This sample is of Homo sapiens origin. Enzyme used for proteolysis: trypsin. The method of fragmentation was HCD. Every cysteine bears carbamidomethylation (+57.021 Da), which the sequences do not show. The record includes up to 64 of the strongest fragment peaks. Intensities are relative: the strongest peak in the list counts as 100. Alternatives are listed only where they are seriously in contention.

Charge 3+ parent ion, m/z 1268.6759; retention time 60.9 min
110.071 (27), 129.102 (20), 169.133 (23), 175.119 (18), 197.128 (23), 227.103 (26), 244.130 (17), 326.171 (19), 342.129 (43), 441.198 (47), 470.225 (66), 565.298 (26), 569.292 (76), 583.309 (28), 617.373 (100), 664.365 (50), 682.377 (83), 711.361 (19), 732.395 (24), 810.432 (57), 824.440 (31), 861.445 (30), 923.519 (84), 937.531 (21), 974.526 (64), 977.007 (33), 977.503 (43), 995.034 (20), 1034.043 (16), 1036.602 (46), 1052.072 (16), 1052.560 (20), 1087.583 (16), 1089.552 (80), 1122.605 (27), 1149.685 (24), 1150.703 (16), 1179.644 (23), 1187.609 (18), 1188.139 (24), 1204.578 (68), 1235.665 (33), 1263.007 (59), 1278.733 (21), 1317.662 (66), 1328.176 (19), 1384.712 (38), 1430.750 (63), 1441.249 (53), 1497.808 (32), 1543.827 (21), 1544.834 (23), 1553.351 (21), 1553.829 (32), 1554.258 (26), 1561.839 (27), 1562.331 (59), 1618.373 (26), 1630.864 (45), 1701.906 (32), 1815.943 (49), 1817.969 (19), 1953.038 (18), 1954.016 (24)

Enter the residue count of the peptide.
33 amino acid residues.

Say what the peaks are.
617.373 y5 | 923.519 b8 | 682.377 b6 | 1089.552 y9 | 569.292 b5 | 1204.578 y10 | 470.225 PEDK internal | 1317.662 y11 | 974.526 y8 | 1430.750 y12 | 1562.331 y27 2+ isotope | 1263.007 prec-NH3 3+ | 810.432 b7 | 1441.249 y25 2+ | 664.365 b6-H2O | 1815.943 y16 | 441.198 b4 | 1036.602 b9 | 1630.864 y14 | 977.503 y17 2+ isotope | 342.129 PED internal | 1384.712 y24 2+ | 977.007 y17 2+ | 1235.665 b22-NH3 2+ | 1701.906 y15 | 1497.808 y26 2+ | 861.445 y7 | 583.309 PEDKL internal | 1561.839 y27 2+ | 110.071 imm. H | 227.103 PE internal | 1618.373 y28 2+ | 732.395 y6 | 1149.685 b10 | 197.128 b2 | 169.133 a2 | 1544.834 y13 isotope | 1543.827 y13 | 1278.733 b11 | 995.034 b17 2+ | 1328.176 y23 2+ | 326.171 b3 | 175.119 y1 | 244.130 DK internal | 1052.072 b18 2+ | 1087.583 b19 2+

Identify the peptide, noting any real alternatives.
1. VPEDKLQIIIEVTEMLHNASLLIDDIEDNSKLR (0.99)

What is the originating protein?
Geranylgeranyl pyrophosphate synthase (GGPS1, O95749), residues 41 to 73.

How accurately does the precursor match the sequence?
By calculation the m/z is 1268.6748, which means an error of +0.8 ppm.

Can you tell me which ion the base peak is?
For m/z 617.373, the assignment is y5: the last 5 residues (NSKLR), charge 1+.

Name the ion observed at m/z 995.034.
m/z 995.034 is identified as b17 2+, representing the first 17 residues (VPEDKLQIIIEVTEMLH), charge 2+.